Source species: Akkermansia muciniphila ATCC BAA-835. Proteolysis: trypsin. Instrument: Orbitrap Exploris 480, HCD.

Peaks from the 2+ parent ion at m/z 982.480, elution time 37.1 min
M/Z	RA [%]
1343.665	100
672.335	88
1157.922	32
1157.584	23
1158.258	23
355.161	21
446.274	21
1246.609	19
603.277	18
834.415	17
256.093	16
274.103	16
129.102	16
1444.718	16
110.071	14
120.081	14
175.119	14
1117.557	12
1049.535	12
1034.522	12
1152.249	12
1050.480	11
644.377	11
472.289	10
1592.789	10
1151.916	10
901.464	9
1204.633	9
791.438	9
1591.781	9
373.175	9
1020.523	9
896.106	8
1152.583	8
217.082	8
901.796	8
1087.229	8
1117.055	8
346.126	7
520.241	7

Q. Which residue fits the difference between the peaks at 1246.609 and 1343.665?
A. That is a gap of 97.056, so it matches proline (P) (residue mass 97.053).

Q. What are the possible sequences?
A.
#1 DGTVFTPPVTDGCLDGITR (very high)

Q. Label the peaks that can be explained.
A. 175.12 [y1+] | 446.27 [y4+] | 834.42 [y8+] | 1050.48 [y10+] | 1246.61 [y12+] | 1343.67 [y13+] | 672.34 [y13++] | 1444.72 [y14+] | 1591.78 [y15+] | 274.10 [b3+] | 373.18 [b4+] | 520.24 [b5+] | 256.09 [b3-H2O+] | 355.16 [b4-H2O+] | 603.28 [b6-H2O+] | 217.08 [internal TD] | 120.08 [F immonium] | 1592.79 [y15+ iso1]

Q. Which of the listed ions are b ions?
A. b3, b4 and b5.

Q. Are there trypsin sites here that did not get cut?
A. The peptide contains none.

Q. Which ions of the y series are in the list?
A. y1, y4, y8, y10, y12, y13, y14 and y15.

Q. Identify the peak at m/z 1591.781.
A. The signal at m/z 1591.781 is annotated y15+: the last 15 residues (FTPPVTDGCLDGITR), charge 1+.